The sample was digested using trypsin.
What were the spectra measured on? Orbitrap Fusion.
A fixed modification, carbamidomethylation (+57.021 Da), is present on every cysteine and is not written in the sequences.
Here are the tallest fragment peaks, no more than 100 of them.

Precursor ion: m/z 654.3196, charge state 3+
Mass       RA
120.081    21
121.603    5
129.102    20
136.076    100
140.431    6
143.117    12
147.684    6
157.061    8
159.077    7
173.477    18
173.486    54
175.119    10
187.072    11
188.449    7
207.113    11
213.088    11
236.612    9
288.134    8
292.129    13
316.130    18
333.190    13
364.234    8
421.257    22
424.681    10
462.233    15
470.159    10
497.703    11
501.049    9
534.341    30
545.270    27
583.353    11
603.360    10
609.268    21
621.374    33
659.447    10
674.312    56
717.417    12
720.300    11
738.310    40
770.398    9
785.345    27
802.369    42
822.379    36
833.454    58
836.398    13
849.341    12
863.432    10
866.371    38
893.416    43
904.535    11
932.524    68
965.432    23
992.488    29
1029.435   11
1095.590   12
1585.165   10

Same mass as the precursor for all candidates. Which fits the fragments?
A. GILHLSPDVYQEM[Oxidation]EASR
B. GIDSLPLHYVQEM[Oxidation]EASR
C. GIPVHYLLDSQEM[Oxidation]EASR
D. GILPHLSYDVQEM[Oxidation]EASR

A fits best.

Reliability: very strong, 99%
What each peak is: immonium Y (136.076), a_2 (143.117), int AS (159.077), y_1 (175.119), int PD (213.088), int YQ (292.129), y_3 (333.190), int ILH (364.234), b_4 (421.257), y_7-H2O++ (424.681), y_4 (462.233), b_5 (534.341), y_5-CH4SO (545.270), b_6-H2O (603.360), y_5 (609.268), b_6 (621.374), y_6-CH4SO (674.312), y_6-H2O (720.300), y_6 (738.310), y_7-CH4SO (802.369), b_8 (833.454), y_7-NH3 (849.341), y_7 (866.371), a_9 (904.535), b_9 (932.524), y_8-CH4SO (965.432), y_8 (1029.435), b_10 (1095.590)